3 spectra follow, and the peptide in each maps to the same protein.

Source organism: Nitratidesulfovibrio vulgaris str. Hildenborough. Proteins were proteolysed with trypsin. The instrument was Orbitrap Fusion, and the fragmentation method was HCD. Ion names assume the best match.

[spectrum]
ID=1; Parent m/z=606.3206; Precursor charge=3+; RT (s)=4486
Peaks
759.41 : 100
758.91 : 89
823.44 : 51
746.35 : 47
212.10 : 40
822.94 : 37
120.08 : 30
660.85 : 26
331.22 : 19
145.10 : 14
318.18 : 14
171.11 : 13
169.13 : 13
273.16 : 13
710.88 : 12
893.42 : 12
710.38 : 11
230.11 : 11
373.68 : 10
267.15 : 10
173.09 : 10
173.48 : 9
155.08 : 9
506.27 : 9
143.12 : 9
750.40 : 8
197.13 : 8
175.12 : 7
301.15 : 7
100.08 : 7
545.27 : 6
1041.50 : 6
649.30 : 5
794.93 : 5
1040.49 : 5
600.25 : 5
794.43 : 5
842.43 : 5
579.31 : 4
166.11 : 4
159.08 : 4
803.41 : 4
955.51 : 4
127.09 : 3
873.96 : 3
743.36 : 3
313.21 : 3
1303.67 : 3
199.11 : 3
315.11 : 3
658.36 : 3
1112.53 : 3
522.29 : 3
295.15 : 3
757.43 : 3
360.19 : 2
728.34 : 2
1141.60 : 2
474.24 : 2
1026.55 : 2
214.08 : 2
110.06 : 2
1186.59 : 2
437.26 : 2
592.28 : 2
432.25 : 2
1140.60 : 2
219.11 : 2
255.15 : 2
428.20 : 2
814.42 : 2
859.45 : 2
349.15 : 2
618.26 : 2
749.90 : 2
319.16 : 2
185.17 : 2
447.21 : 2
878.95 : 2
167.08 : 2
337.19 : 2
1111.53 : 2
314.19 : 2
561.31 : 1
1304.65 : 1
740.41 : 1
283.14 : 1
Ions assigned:
m/z 175.12: y1 +R
m/z 331.22: y2 +R
m/z 166.11: y2^2+
m/z 859.45: y6
m/z 522.29: y8^2+ +AI
m/z 579.31: y9^2+ +N
m/z 660.85: y10^2+ +Y
m/z 710.38: y11^2+ +V
m/z 758.91: y12^2+ +P
m/z 794.43: y13^2+ +A
m/z 822.94: y14^2+ +G
m/z 173.09: b2 +AT
m/z 230.11: b3 +G
m/z 301.15: b4 +A
m/z 313.21: y2-18
m/z 314.19: y2-17
m/z 743.36: y5-17
m/z 842.43: y6-17
m/z 955.51: y7-17
m/z 1026.55: y8-17
m/z 1140.60: y9-17
m/z 1303.67: y10-17
m/z 749.90: y12-18^2+
m/z 750.40: y12-17^2+
m/z 814.42: y14-17^2+
m/z 155.08: b2-18
m/z 212.10: b3-18
m/z 283.14: b4-18
m/z 145.10: a2
m/z 273.16: a4
m/z 159.08: internal TG
m/z 169.13: internal PV-28
m/z 197.13: internal PV
m/z 349.15: internal YNA
m/z 360.19: internal PVY
m/z 474.24: internal PVYN
m/z 545.27: internal PVYNA
m/z 658.36: internal PVYNAI
m/z 710.88: y11^2+ isotope
m/z 759.41: y12^2+ isotope
m/z 794.93: y13^2+ isotope
m/z 823.44: y14^2+ isotope
m/z 1141.60: y9-17 isotope
Interpretation: ATGAPVYNAIVWQDRR
Estimated probability: 0.99
Other contenders: -
Likely also present: VAFFPGC(cam)LGDK [z=2] - b2 171.11, b3 318.18, y3 319.16, y4 432.25, y5 592.28, y6 649.30, y7 746.35, y8 893.42, y9 1040.49, y10 1111.53

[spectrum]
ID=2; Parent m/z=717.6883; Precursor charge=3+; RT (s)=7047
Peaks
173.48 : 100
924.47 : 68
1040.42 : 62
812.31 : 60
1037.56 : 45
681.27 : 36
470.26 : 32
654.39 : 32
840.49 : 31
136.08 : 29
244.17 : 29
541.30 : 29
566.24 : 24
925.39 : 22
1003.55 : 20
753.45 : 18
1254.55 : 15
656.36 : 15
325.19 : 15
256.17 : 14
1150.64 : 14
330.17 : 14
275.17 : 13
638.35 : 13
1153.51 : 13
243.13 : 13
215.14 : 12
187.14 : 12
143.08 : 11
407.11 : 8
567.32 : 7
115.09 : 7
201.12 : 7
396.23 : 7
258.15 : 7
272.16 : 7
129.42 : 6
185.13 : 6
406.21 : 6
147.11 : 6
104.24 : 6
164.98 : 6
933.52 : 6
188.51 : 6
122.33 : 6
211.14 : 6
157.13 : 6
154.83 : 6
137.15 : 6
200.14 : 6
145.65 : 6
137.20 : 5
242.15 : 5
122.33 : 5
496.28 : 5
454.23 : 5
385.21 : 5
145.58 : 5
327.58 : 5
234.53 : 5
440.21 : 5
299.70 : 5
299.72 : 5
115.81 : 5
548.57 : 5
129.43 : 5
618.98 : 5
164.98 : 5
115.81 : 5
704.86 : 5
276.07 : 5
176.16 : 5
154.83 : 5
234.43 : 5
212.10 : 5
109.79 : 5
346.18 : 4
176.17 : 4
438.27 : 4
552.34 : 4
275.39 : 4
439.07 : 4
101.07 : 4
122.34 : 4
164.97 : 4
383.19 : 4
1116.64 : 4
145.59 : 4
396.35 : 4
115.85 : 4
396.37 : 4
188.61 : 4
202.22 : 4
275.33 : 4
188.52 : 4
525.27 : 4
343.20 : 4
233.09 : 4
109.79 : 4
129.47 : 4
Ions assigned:
m/z 147.11: y1 +K
m/z 275.17: y2 +Q
m/z 406.21: y3 +M
m/z 566.24: y4 +C(cam)
m/z 681.27: y5 +D
m/z 812.31: y6 +M
m/z 925.39: y7 +I
m/z 1040.42: y8 +D
m/z 1153.51: y9 +L
m/z 1254.55: y10 +T
m/z 143.08: b2 +AA
m/z 256.17: b3 +L
m/z 385.21: b4 +E
m/z 656.36: b7 +SIA
m/z 258.15: y2-17
m/z 454.23: b5-18
m/z 567.32: b6-18
m/z 638.35: b7-18
m/z 115.09: a2
m/z 272.16: internal SIA
m/z 325.19: internal LQT-18
m/z 330.17: internal LES
m/z 343.20: internal LQT
m/z 407.11: internal MDC(cam)
m/z 101.07: imm(Q)
Interpretation: AALESIALQTLDIMDC(cam)MQK
Estimated probability: 0.99
Other contenders: -
Likely also present: IPLEVEGADILYSVIAPEPK [z=3] - b2 211.14, y2 244.17, y4 470.26, y5 541.30, b5 552.34, y6 654.39, y7 753.45, y8 840.49, b9 924.47, y9 1003.55, b10 1037.56, y10 1116.64, b11 1150.64

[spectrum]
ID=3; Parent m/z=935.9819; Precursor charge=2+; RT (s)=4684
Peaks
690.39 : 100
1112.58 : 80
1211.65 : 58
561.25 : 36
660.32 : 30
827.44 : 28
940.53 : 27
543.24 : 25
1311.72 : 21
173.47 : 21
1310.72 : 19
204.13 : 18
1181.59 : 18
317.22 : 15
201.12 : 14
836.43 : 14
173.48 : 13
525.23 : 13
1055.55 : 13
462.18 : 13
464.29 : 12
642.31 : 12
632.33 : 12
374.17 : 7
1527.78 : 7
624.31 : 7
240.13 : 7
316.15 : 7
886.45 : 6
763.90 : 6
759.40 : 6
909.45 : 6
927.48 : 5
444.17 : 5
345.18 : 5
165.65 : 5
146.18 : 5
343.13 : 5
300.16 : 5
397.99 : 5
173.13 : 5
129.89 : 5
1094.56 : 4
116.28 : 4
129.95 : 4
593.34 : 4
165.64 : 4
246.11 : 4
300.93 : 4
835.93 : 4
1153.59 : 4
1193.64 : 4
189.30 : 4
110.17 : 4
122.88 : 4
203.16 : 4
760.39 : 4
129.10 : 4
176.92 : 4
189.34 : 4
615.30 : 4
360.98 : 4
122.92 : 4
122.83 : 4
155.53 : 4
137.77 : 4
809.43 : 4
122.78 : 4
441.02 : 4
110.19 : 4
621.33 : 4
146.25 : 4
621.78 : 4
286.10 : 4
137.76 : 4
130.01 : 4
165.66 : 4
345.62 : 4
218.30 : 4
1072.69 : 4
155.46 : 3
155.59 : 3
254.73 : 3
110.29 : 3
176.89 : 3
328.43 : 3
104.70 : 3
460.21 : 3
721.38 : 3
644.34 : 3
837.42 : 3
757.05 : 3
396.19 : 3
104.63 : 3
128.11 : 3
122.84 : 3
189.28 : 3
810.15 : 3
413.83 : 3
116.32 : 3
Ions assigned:
m/z 204.13: y2 +GK
m/z 317.22: y3 +L
m/z 464.29: y4 +F
m/z 593.34: y5 +E
m/z 690.39: y6 +P
m/z 827.44: y7 +H
m/z 940.53: y8 +I
m/z 1055.55: y9 +D
m/z 1112.58: y10 +G
m/z 1211.65: y11 +V
m/z 1310.72: y12 +V
m/z 763.90: y14^2+ +SE
m/z 835.93: y16^2+ +GS
m/z 886.45: y17^2+ +T
m/z 201.12: b2 +VT
m/z 345.18: b4 +GS
m/z 561.25: b6 +SE
m/z 660.32: b7 +V
m/z 759.40: b8 +V
m/z 1181.59: b12
m/z 129.10: y1-18
m/z 809.43: y7-18
m/z 1094.56: y10-18
m/z 1193.64: y11-18
m/z 240.13: b3-18
m/z 543.24: b6-18
m/z 642.31: b7-18
m/z 173.13: a2
m/z 632.33: a7
m/z 1153.59: a12
m/z 927.48: prec-17^2+
m/z 246.11: internal TGS
m/z 316.15: internal SEV
m/z 374.17: internal PEF
m/z 1311.72: y12 isotope
Interpretation: VTGSSEVVGDIHPEFLGK
Estimated probability: 0.99
Other contenders: -

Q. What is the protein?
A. Glycerol kinase (glpK, Q726H4).

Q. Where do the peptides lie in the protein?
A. ATGAPVYNAIVWQDRR (91-106), VTGSSEVVGDIHPEFLGK (216-233), AALESIALQTLDIMDCMQK (377-395).

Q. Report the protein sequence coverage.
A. The peptides include 53 of the 497 residues of the protein (11%).